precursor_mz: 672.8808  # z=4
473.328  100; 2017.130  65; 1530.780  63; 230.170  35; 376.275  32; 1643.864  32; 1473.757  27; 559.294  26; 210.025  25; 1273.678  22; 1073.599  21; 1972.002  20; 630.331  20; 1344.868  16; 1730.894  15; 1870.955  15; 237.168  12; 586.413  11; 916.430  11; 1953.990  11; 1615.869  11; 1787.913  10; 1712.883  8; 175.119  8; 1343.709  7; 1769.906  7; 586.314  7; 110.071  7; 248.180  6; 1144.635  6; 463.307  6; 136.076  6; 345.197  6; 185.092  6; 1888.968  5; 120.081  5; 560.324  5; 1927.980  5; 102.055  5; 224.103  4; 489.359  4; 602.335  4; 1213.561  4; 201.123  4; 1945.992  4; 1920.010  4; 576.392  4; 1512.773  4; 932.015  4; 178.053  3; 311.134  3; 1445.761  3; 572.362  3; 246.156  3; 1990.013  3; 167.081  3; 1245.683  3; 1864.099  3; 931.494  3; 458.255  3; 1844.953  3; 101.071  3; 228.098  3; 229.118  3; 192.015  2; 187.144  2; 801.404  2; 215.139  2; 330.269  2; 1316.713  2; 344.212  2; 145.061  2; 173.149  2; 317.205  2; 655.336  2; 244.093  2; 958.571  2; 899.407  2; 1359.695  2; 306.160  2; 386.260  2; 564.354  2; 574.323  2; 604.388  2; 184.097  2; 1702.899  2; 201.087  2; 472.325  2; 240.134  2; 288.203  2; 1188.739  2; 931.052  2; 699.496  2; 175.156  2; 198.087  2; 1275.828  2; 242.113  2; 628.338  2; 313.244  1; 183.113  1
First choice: [TMT6plex]-DQQK[TMT6plex]DAEAEGLSGTTLLPK[TMT6plex], probability 0.99
Modifications: a TMT 6/10/11-plex tag on the N-terminus, a TMT 6/10/11-plex tag on K4 and a TMT 6/10/11-plex tag on K19 | Calculated monoisotopic mass: 2687.4950 Da | Explained intensity: 59% | Bonds covered: 15 of 18 | Protein match: Prenylated Rab acceptor protein 1 (RABAC1, Q9UI14) | Protein positions: 6-24 | Taxon: Homo sapiens | Neutral mass: 2687.494 Da
What each peak is:
Imm-Q: 101.071
Imm-E: 102.055
internal SG: 145.061
internal LS-H2O: 183.113
internal TL-CO: 187.144
internal AE: 201.087
internal LS: 201.123
internal TL: 215.139
tag ion: 230.170
y2++: 237.168
a1+: 317.205
b1+: 345.197
y1+: 376.275
y2+: 473.328
y3+: 586.413
b7-H2O++: 628.338
y4+: 699.496
b4+: 958.571
b5+: 1073.599
b6+: 1144.635
a7+: 1245.683
b7+: 1273.678
a9+: 1445.761
b9+: 1473.757
b10-H2O+: 1512.773
b10+: 1530.780
a11+: 1615.869
b11+: 1643.864
a12+: 1702.899
b12-H2O+: 1712.883
b12+: 1730.894
b13-H2O+: 1769.906
b13+: 1787.913
b14-H2O+: 1870.955
b14+: 1888.968
b15-H2O+: 1972.002
b15+: 1990.013

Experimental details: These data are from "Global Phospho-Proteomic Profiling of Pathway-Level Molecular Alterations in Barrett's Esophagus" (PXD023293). Sample: Homo sapiens. Conditions of this sample: material: esophageal biopsy; multiplexed: Barrett's esophagus, paired adjacent normal and non-Barrett's control biopsies. Proteins were proteolysed with trypsin. The data come from Q Exactive HF-X. Where isotope peaks gave a fragment's charge, it was converted to its singly charged m/z.